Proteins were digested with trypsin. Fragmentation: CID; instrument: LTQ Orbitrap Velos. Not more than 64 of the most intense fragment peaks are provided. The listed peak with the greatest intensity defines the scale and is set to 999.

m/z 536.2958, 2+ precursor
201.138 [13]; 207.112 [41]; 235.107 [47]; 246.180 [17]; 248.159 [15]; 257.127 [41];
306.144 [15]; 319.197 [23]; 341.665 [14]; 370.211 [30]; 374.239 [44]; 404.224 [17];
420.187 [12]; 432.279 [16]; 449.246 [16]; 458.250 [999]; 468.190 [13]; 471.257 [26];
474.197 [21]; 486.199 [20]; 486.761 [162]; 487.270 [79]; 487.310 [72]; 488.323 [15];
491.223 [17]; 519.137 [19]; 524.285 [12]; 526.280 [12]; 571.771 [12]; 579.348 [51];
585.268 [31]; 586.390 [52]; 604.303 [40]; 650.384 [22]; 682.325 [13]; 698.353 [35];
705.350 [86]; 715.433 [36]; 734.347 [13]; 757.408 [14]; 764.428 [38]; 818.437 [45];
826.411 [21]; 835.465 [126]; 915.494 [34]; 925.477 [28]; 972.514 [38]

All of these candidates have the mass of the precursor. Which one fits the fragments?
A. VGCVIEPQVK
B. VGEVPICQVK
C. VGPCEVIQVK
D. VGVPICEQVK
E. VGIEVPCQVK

Option C. Count the b and y ions that match: 9 for A, 9 for B, 14 for C, 9 for D and 9 for E.

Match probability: 0.99
Peaks accounted for: y2 246.180, y3 374.239, y8-H2O++ 449.246, y8++ 458.250, b5-H2O 468.190, b5 486.199, y9++ 486.761, b6 585.268, y5 586.390, b7 698.353, y6 715.433, y7 818.437, b8 826.411, y8 915.494, b9 925.477, y9 972.514